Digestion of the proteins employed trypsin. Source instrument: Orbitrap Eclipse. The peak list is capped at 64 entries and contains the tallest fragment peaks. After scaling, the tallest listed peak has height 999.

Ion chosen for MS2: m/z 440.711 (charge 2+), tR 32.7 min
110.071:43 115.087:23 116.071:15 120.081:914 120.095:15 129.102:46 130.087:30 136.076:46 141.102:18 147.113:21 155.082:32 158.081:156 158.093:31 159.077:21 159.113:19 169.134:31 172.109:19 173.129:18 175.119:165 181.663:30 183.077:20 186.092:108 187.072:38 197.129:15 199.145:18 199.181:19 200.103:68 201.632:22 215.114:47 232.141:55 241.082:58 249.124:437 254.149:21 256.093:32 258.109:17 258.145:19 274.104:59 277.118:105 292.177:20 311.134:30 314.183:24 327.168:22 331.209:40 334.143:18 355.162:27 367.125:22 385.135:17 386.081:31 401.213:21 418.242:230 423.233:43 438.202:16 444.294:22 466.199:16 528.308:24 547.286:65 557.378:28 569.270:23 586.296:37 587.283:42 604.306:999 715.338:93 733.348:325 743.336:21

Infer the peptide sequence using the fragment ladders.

A neutral mass of 879.407 Da follows from the precursor at m/z 440.711 with charge 2+.

Here is the y series, read from the C-terminus and starting from water plus a proton (19.018):
y1 175.119: +156.101 = R
y2 232.141: +57.022 = G
y3 331.209: +99.068 = V
y4 418.242: +87.033 = S
y5 547.286: +129.044 = E
y6 604.306: +57.020 = G
y7 733.348: +129.042 = E
Intact peptide (MH+) less the final y ion: 147.07 = F

b ladder as read from the N-terminus, with a proton (1.007) as the base:
b2 277.118: +276.111 = a gap, perhaps E + F
b3 334.143: +57.025 = G

The matching peptide is FEGESVGR; 879.409 Da is its calculated mass.

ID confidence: secure, 99%
Fragment ions: 604.31 y6+ | 120.08 imm F | 249.12 a2+ | 733.35 y7+ | 418.24 y4+ | 175.12 y1+ | 277.12 b2+ | 715.34 y7-H2O+ | 547.29 y5+ | 274.10 internal GES | 232.14 y2+ | 215.11 y2-NH3+ | 587.28 y6-NH3+ | 331.21 y3+ | 187.07 internal EG | 586.30 y6-H2O+ | 256.09 internal GES-H2O | 158.09 y1-NH3+ | 314.18 y3-NH3+ | 159.08 internal EG-CO | 401.21 y4-NH3+ | 334.14 b3+